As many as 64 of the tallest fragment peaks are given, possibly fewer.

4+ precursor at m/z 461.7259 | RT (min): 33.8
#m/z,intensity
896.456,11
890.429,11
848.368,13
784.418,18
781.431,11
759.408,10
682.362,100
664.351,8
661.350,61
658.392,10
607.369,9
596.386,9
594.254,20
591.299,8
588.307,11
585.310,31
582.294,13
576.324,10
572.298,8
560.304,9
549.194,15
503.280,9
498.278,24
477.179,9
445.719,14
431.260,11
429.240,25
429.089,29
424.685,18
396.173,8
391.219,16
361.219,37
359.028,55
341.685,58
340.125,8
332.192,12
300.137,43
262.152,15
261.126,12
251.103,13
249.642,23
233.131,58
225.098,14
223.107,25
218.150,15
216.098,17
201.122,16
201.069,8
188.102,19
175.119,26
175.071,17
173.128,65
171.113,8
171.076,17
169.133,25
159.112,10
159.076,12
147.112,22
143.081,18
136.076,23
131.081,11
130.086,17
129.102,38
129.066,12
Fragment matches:
* 175.119 = y1
* 262.152 = y2
* 361.219 = y3
* 498.278 = y4
* 249.642 = y4 2+
* 585.310 = y5
* 682.362 = y6
* 341.685 = y6 2+
* 781.431 = y7
* 391.219 = y7 2+
* 896.456 = y8
* 216.098 = b2
* 664.351 = y6-H2O
* 188.102 = a2
* 340.125 = SHD internal
Candidate: NTGSNLHSHDVPSHVSR (0.99)
Formula: C75H118N28O27
Share of listed intensity explained: 30%
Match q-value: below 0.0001
Taxon: Saccharomyces cerevisiae
Neutral mass: 1842.874 Da

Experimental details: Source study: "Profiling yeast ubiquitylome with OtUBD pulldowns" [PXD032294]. organism=Saccharomyces cerevisiae. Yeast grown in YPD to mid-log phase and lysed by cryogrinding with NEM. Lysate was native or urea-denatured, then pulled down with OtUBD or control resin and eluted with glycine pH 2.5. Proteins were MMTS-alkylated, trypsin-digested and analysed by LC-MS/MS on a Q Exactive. Experimental condition: material: whole cell lysate, affinity pulldown eluate; medium: YPD; time: mid-exponential phase. Enzymatic digestion was performed using trypsin. These spectra were measured on Q Exactive.